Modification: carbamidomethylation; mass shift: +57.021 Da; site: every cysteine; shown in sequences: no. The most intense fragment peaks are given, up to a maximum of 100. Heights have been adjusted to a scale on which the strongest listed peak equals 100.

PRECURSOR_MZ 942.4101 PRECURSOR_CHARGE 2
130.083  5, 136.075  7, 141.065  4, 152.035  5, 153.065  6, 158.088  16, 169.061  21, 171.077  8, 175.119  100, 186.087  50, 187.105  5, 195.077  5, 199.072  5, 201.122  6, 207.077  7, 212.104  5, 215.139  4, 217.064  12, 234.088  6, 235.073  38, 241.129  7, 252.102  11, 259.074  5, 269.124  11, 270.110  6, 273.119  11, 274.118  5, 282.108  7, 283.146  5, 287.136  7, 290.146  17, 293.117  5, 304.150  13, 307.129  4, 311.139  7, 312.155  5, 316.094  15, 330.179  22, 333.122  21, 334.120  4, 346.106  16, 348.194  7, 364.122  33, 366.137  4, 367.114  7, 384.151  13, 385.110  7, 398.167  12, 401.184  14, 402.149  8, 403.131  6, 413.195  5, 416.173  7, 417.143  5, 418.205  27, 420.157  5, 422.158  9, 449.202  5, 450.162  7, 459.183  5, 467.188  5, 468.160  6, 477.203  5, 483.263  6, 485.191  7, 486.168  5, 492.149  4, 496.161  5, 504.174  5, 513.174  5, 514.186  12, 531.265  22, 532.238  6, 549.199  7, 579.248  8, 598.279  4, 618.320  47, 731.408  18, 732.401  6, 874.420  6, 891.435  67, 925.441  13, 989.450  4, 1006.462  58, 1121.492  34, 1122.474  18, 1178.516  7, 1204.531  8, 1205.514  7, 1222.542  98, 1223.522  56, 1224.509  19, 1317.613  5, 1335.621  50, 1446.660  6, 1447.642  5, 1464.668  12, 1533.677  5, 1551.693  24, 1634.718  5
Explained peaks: y1 at 175.119 | y2 at 290.146 | y3 at 418.205 | y5 at 618.320 | y6 at 731.408 | y7 at 891.435 | y8 at 1006.462 | y9 at 1121.492 | y10 at 1222.542 | y11 at 1335.621 | y12 at 1464.668 | y13 at 1551.693 | b2 at 186.087 | b3 at 333.122 | b4 at 420.157 | b5 at 549.199 | y2-NH3 at 273.119 | y10-H2O at 1204.531 | y10-NH3 at 1205.514 | y11-H2O at 1317.613 | y12-H2O at 1446.660 | y12-NH3 at 1447.642 | y13-H2O at 1533.677 | b2-NH3 at 169.061 | b3-CH4SO at 269.124 | b3-NH3 at 316.094 | b4-H2O at 402.149 | b4-NH3 at 403.131 | b6-CH4SO at 598.279 | internal-LS at 201.122 | internal-IT at 215.139 | internal-M(ox)S-H2O at 217.064 | internal-M(ox)S at 235.073 | internal-M(ox)SEI at 477.203 | internal-DDCL at 504.174
Plausible peptides:
* GQM(ox)SEITDDCLSLQDR	very high
Molecular formula: C73H122N22O32S2; Error: +1.0 ppm; Matched intensity: 58%; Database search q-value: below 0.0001; Organism: Mus musculus; Observed mass: 1882.806 Da

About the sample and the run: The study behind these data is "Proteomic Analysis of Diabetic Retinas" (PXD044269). The sample under study is from Mus musculus. The study asks how diabetes changes the retinal proteome and O-glycoproteome in mice. Retinas from streptozotocin-induced diabetic and vehicle-treated control mice were taken 12 weeks after injection and analysed by global GeLC-MS/MS proteomics, with a separate O-glycan enriched workflow. The sample: strain: C57BL/6J; material: retina; extract: global proteome (no glycan enrichment). Digested with trypsin. Note that the instrument was LTQ Orbitrap Velos.